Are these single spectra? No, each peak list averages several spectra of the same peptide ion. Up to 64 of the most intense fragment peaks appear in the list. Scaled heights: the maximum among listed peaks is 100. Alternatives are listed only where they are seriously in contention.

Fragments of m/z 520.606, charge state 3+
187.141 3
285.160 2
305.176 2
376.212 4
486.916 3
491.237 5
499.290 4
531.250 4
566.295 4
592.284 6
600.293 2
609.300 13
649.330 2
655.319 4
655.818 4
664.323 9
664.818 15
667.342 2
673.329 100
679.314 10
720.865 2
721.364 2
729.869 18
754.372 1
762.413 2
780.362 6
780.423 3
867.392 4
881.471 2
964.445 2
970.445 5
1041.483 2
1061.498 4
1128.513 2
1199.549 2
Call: TLQRPPSTSTDASAK, 99%
Monoisotopic mass: 1558.7951 Da
Matched intensity: 89%
Bond coverage: 12 of 14
Order taken from the database: S13-K15
Peak labels: y3 = 305.176; y4 = 376.212; y5 = 491.237; y6 = 592.284; y7 = 679.314; y8 = 780.362; y9 = 867.392; y10 = 964.445; y11 = 1061.498; y11^2 = 531.250; y12^2 = 609.300; y13^2 = 673.329; y14^2 = 729.869; y14^3 = 486.916; b4 = 499.290; b7 = 780.423; b8 = 881.471; y12-18^2 = 600.293; y13-18^2 = 664.323; y13-17^2 = 664.818; y14-18^2 = 720.865; b7-18 = 762.413; a2 = 187.141; internal-QR = 285.160; y14-18^2 13C = 721.364

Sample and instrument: The sample is from Zea mays. The data were collected using CID fragmentation.